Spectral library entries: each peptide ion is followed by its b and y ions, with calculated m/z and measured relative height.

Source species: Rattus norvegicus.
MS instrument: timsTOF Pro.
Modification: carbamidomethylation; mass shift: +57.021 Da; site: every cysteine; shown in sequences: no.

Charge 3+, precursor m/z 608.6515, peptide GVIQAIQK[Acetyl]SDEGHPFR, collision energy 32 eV
270.181=26.6 (b3+)
419.240=89.9 (y3+)
429.199=76.6 (y7++)
469.277=35.4 (b5+)
472.715=53.8 (y8++)
557.767=37.4 (y9++)
582.361=51.3 (b6+)
613.320=57.0 (y5+)
621.797=89.3 (y10++)
678.339=43.0 (y11++)
713.857=100.0 (y12++)
742.363=43.7 (y6+)
777.887=89.3 (y13++)
834.429=46.8 (y14++)
857.390=43.7 (y7+)
944.422=27.9 (y8+)
1114.528=51.9 (y9+)
1242.586=5.7 (y10+)

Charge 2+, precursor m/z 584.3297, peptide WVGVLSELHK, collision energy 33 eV
343.176=57.8 (b3+)
442.245=50.4 (b4+)
613.330=100.0 (y5+)
726.414=48.6 (y6+)
825.483=84.4 (y7+)
882.504=51.4 (y8+)
981.573=44.0 (y9+)

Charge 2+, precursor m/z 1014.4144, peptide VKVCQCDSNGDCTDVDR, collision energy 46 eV
290.146=100.0 (y2+)
765.320=79.0 (y6+)
775.359=92.6 (b6+)
890.386=43.2 (b7+)
937.368=62.9 (y8+)
1051.411=75.3 (y9+)
1138.443=75.3 (y10+)
1253.470=11.1 (y11+)

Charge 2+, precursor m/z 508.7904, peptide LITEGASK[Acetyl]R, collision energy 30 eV
227.175=14.9 (b2+)
328.223=11.2 (b3+)
345.224=4.5 (y2+)
432.257=12.0 (y3+)
457.266=4.7 (b4+)
503.294=13.5 (y4+)
514.287=6.9 (b5+)
560.315=75.5 (y5+)
585.324=9.5 (b6+)
672.356=8.0 (b7+)
689.358=35.5 (y6+)
790.405=100.0 (y7+)
903.489=11.3 (y8+)

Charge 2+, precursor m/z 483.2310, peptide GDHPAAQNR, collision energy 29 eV
310.115=78.5 (b3+)
417.220=53.1 (y3+)
488.258=33.8 (y4+)
559.295=42.3 (y5+)
656.347=100.0 (y6+)
791.343=46.1 (b8+)

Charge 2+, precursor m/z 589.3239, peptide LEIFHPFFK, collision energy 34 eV
243.134=100.0 (b2+)
441.250=20.8 (y3+)
538.302=64.2 (y4+)
640.345=34.7 (b5+)
675.361=23.1 (y5+)
737.398=16.2 (b6+)
822.430=35.8 (y6+)
884.466=27.2 (b7+)
935.514=28.9 (y7+)
1064.556=26.6 (y8+)

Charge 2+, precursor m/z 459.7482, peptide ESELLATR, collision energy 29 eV
217.082=100.0 (b2+)
276.167=32.5 (y2+)
347.204=46.0 (y3+)
460.288=75.4 (y4+)
573.372=48.4 (y5+)
643.330=55.6 (b6+)
702.414=97.6 (y6+)
789.446=24.6 (y7+)

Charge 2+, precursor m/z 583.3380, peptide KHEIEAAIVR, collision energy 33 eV
266.161=28.3 (b2+)
387.271=22.8 (y3+)
395.204=15.1 (b3+)
458.309=20.9 (y4+)
508.288=22.8 (b4+)
529.346=25.5 (y5+)
637.330=18.8 (b5+)
658.388=43.1 (y6+)
771.472=54.8 (y7+)
779.405=15.1 (b7+)
900.515=100.0 (y8+)
991.557=15.4 (b9+)
1037.574=20.0 (y9+)

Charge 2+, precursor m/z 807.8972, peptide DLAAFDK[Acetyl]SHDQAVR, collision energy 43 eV
229.118=36.2 (b2+)
300.155=99.2 (b3+)
345.224=36.2 (y3+)
371.193=100.0 (b4+)
473.283=84.2 (y4+)
588.310=52.7 (y5+)
633.288=67.7 (b6+)
725.369=96.8 (y6+)
803.393=8.7 (b7+)
812.401=74.8 (y7+)
890.425=30.7 (b8+)
982.506=33.9 (y8+)
1027.484=51.2 (b9+)
1097.533=69.3 (y9+)
1142.511=66.9 (b10+)
1244.602=80.3 (y10+)
1270.570=7.9 (b11+)
1315.639=57.5 (y11+)
1341.607=23.6 (b12+)
1440.675=9.4 (b13+)

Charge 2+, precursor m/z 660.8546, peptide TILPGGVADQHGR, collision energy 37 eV
215.139=75.0 (b2+)
369.199=69.6 (y3+)
425.276=100.0 (b4+)
497.258=56.5 (y4+)
612.285=64.1 (y5+)
683.322=78.3 (y6+)
839.412=31.5 (y8+)
896.433=39.1 (y9+)
993.486=59.8 (y10+)
1106.570=32.6 (y11+)

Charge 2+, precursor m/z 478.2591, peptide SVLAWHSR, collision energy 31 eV
262.151=34.2 (y2+)
300.192=45.3 (b3+)
371.229=43.7 (b4+)
399.210=37.9 (y3+)
585.289=100.0 (y4+)
656.326=40.5 (y5+)
769.410=70.0 (y6+)
781.399=17.9 (b7+)
868.479=37.4 (y7+)

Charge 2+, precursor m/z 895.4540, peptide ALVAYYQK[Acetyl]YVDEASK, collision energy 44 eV
284.197=75.7 (b3+)
355.234=23.5 (b4+)
434.225=6.6 (y4+)
518.297=50.0 (b5+)
549.251=59.6 (y5+)
648.320=100.0 (y6+)
681.361=33.1 (b6+)
809.419=57.4 (b7+)
811.383=30.9 (y7+)
979.525=59.6 (b8+)
981.489=34.6 (y8+)
1109.547=33.1 (y9+)
1142.588=15.4 (b9+)
1241.656=45.6 (b10+)
1272.611=40.4 (y10+)
1435.674=39.0 (y11+)
1506.711=17.7 (y12+)
1605.780=24.3 (y13+)